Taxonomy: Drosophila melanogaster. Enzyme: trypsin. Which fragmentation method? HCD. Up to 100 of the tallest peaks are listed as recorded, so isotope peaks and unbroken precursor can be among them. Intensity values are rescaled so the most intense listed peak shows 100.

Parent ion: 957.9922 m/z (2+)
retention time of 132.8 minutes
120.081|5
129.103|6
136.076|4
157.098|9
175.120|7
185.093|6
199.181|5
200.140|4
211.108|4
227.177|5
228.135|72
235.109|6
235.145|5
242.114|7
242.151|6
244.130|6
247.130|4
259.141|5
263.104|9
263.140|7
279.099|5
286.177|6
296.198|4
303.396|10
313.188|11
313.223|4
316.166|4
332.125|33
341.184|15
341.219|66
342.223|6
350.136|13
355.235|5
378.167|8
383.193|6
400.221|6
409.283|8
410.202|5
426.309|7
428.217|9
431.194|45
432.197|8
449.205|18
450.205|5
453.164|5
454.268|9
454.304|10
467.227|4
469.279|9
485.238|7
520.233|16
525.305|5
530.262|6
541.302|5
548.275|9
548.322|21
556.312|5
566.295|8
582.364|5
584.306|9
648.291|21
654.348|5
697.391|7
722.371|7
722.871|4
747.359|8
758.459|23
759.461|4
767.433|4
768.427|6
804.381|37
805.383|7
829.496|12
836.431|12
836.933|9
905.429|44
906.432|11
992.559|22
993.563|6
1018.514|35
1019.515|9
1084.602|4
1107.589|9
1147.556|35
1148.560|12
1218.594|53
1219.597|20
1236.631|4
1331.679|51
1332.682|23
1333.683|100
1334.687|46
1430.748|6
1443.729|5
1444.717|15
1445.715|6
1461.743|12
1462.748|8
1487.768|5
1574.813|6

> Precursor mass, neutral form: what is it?
1913.970 Da, obtained as 2 × (m/z − 1.00728).

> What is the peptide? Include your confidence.
GVSPSGVLAELTGVQGGC(+57.02)AR
Confidence: 0.99

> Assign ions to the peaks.
341.219 (internal-GVLA), 1218.594 (y12), 1331.679 (y13), 905.429 (y9), 804.381 (y8), 1018.514 (y10), 1147.556 (y11), 1332.682 (y13 M+1), 648.291 (y6), 1219.597 (y12 M+1), 520.233 (y5), 341.184 (b4), 836.431 (y17^2), 1148.560 (y11 M+1), 313.188 (a4), 906.432 (y9 M+1), 454.268 (internal-PSGVL), 584.306 (b7), 428.217 (b5), 1019.515 (y10 M+1), 157.098 (b2), 836.933 (y17^2 M+1), 747.359 (y7), 566.295 (b7-18), 485.238 (b6), 805.383 (y8 M+1), 175.120 (y1), 242.114 (internal-PSG), 697.391 (b8), 400.221 (a5), 1574.813 (y16), 129.103 (a2), 768.427 (b9), 342.223 (internal-GVLA M+1), 1430.748 (y14), 244.130 (b3), 525.305 (internal-PSGVLA), 556.312 (a7), 1487.768 (y15), 410.202 (b5-18), 467.227 (b6-18)

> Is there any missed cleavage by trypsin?
Count: 0.